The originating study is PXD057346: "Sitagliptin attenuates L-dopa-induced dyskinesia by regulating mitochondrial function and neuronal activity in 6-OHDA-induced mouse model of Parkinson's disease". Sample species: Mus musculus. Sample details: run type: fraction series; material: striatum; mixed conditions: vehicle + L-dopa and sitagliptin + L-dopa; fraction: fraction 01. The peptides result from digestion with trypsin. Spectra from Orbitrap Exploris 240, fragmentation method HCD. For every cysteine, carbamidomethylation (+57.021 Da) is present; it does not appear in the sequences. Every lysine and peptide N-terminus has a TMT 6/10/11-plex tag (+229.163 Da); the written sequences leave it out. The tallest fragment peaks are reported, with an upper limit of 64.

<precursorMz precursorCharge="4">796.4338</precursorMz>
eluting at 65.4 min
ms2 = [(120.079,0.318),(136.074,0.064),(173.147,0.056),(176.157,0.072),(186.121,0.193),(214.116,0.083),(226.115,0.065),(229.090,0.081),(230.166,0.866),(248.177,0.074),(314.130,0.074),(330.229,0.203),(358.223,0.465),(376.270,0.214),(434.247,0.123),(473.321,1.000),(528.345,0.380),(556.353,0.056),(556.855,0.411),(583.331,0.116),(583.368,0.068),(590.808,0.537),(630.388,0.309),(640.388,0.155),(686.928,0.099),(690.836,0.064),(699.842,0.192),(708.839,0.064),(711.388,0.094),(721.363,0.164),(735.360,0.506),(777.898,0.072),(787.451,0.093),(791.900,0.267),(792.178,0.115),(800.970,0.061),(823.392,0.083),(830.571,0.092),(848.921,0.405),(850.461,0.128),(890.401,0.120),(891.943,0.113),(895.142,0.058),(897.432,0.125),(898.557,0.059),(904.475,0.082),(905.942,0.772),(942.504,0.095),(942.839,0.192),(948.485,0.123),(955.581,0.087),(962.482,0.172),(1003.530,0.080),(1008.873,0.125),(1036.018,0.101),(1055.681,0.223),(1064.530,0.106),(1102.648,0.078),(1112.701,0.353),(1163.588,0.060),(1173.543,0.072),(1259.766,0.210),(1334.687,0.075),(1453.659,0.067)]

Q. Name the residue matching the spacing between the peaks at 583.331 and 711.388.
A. The gap comes to 128.057. The residue that fits is glutamine (Q), residue mass 128.059.

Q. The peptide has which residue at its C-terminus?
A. It is lysine (K).

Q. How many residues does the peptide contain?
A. 22 residues.

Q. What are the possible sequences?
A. QPQQRPTDMSALNNLFGPQKPK
Posterior probability: 0.99
Lower-ranked matches: none

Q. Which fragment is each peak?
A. 120.079 (F immonium), 226.115 (int PQ), 229.090 (int NN), 230.166 (intact tag), 314.130 (int PTD), 330.229 (a1), 358.223 (b1), 376.270 (y1), 434.247 (b5(2+)), 473.321 (y2), 528.345 (y5(2+)), 556.855 (y6(2+)), 583.331 (b3), 583.368 (int PQK), 590.808 (b8(2+)), 630.388 (y7(2+)), 640.388 (int GPQK), 686.928 (y8(2+)), 690.836 (b10-18(2+)), 699.842 (b10(2+)), 711.388 (b4), 735.360 (b11(2+)), 791.900 (b12(2+)), 792.178 (parent-17(4+)), 800.970 (y10(2+)), 830.571 (y3), 848.921 (b13(2+)), 850.461 (b5-17), 897.432 (b14-17(2+)), 905.942 (b14(2+)), 942.504 (y21(3+)), 942.839 (y21(3+) isotope), 962.482 (b15(2+)), 1036.018 (b16(2+)), 1055.681 (y5), 1064.530 (b17(2+)), 1112.701 (y6), 1163.588 (b8-17), 1259.766 (y7)